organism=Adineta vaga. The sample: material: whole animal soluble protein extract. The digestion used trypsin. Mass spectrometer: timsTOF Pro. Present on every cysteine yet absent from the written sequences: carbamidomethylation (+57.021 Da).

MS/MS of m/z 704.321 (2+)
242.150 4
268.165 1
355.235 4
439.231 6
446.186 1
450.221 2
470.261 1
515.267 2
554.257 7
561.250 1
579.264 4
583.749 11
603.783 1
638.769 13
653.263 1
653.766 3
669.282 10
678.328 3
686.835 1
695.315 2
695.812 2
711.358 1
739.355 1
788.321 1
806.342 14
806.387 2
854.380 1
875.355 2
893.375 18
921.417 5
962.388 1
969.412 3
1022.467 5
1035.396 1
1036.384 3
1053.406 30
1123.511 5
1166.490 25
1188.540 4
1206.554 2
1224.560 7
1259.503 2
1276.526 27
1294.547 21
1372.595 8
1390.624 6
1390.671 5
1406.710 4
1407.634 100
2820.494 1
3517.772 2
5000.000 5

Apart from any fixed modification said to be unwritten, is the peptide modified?
No.

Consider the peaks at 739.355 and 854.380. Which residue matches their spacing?
It works out to 115.025, which fits aspartate (D) (residue mass 115.027).

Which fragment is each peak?
242.150 [b2], 355.235 [b3], 439.231 [y3], 515.267 [b4], 554.257 [y4], 583.749 [y9^2], 638.769 [y10-H2O^2], 669.282 [y5], 695.315 [precursor-H2O^2], 695.812 [precursor-NH3^2], 711.358 [a6], 739.355 [b6], 806.342 [y6], 854.380 [b7], 893.375 [y7], 969.412 [b8], 1035.396 [y8-H2O], 1036.384 [y8-NH3], 1053.406 [y8], 1166.490 [y9], 1294.547 [y10], 1407.634 [precursor]

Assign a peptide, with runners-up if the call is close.
IQICSHDDTYR, probability 99%

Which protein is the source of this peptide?
Spectrin alpha chain (EDS130_LOCUS7387, A0A813WB21, Adineta ricciae), residues 71 to 81; number of other genes with the same peptide: 1.

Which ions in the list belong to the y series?
y3, y4, y5, y6, y7, y8, y9 and y10.

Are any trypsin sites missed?
Missed sites: 0.